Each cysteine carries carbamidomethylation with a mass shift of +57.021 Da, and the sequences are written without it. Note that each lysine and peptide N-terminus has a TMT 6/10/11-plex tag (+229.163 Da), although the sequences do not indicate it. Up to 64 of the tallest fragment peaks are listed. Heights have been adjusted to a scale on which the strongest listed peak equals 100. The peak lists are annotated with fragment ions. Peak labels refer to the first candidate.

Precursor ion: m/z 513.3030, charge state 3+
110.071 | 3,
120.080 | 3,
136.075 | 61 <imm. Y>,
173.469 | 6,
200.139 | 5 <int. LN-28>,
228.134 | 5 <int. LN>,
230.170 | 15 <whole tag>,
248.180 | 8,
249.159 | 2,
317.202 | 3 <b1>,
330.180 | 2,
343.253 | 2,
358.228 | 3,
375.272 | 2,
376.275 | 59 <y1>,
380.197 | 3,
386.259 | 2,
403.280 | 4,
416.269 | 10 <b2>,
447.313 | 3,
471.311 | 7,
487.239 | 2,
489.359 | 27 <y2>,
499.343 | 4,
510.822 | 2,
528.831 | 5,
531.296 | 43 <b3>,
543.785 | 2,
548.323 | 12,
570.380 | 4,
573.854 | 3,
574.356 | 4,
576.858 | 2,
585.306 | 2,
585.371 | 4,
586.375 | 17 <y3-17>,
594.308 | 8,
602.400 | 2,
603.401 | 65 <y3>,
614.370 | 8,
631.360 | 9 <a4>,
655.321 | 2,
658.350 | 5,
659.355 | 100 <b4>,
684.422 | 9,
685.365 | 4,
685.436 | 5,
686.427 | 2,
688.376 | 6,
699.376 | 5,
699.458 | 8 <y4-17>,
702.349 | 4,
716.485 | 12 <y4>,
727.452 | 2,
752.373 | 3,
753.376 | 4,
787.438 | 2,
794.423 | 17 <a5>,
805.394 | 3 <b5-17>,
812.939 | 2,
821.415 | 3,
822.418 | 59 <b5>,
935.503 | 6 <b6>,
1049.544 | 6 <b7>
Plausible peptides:
- SVDQYLNIK (confidence 0.99)
Mods: only the fixed ones | Elemental formula: C64[13C]8H118N14[15N]2O20 | Theoretical neutral mass: 1536.8917 Da | Share of listed intensity explained: 76% | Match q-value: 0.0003 | Source protein: LSM complex subunit LSm2 (CTHT_0003570, G0RZN3) | Protein positions: 31-39 | Species: Chaetomium thermophilum | Neutral mass: 1536.887 Da

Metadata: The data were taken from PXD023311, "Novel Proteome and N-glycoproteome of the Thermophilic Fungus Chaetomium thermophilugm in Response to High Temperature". The biological material was derived from Thermochaetoides thermophila. The sample: strain: CGMCC 3.17990; material: mycelium; medium: CCM medium; time: 3 days growth; temperature: 30, 50 and 55 °C mixed in one TMT set; fraction: 13. The peptides result from digestion with trypsin. Mass spectrometer Q Exactive Plus, fragmentation HCD.